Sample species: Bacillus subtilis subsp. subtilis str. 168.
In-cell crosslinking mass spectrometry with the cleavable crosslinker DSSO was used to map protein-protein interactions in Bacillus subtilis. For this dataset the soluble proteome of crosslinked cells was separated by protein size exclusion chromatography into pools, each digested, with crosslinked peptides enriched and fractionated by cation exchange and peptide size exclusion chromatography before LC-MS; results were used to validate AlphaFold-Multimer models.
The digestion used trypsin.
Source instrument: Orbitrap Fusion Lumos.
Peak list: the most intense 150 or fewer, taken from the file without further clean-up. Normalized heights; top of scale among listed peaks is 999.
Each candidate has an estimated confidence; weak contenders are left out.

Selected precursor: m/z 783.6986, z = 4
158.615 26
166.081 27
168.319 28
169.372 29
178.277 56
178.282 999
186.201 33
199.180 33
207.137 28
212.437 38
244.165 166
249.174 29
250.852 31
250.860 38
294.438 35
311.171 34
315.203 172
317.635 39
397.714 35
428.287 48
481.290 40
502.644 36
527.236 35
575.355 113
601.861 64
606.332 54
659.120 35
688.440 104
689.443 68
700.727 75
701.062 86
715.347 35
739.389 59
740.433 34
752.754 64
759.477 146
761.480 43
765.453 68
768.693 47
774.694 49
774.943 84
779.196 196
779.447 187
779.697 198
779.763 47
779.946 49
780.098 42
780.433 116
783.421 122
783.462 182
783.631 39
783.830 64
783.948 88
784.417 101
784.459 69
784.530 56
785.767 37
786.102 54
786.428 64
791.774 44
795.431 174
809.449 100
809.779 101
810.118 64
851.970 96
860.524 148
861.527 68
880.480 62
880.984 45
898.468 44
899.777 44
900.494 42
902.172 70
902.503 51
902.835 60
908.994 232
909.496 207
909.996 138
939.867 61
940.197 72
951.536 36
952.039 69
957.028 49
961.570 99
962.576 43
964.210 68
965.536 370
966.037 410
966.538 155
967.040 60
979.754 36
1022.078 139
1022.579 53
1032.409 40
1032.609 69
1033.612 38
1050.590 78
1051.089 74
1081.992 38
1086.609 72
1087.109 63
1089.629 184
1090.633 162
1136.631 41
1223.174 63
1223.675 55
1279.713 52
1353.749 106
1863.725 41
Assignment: SKDGINSKDFLIGTLIGGIIGATTALFLAPK
Conf.: secure
Other contenders: n/a
Mass error: +0.4 ppm
Explained intensity: 55%
Cleavages seen: 15 of 30
Source protein: Uncharacterized protein YtxH (ytxH, P40780)
Residues: 2-32
Taxon: Bacillus subtilis
Observed mass: 3130.765 Da
Residues whose order the peaks leave open: S1-L15, P30-K31
What each peak is: y_2 +PK (244.17), y_3 +A (315.20), y_4 +L (428.29), y_5 +F (575.36), y_6 +L (688.44), y_7 +A (759.48), y_8 +T (860.52), y_9 +T (961.57), y_9(2+) (481.29), y_10 +A (1032.61), y_11 +G (1089.63), y_12(2+) +I (601.86), b_15(2+) (795.43), b_16(2+) +I (851.97), b_17(2+) +G (880.48), b_18(2+) +G (908.99), b_18(3+) (606.33), b_19(2+) +I (965.54), b_20(2+) +I (1022.08), b_21(2+) +G (1050.59), b_21(3+) (700.73), b_23(2+) +AT (1136.63), b_24(3+) +T (791.77), b_27(3+) +ALF (902.17), b_28(3+) +L (939.87), b_19-NH3(2+) (957.03), precursor-H2O(4+) (779.20), precursor-NH3(4+) (779.45), y_6+i (689.44), b_21(3+)+i (701.06), precursor-NH3(4+)+i (779.70), precursor-NH3(4+)+2i (779.95), y_8+i (861.53), b_17(2+)+i (880.98), b_27(3+)+i (902.50), b_27(3+)+2i (902.84), b_18(2+)+i (909.50), b_18(2+)+2i (910.00), b_28(3+)+i (940.20), y_9+i (962.58), b_19(2+)+i (966.04), b_19(2+)+2i (966.54), b_19(2+)+3i (967.04), b_20(2+)+i (1022.58), y_10+i (1033.61), b_21(2+)+i (1051.09), y_11+i (1090.63)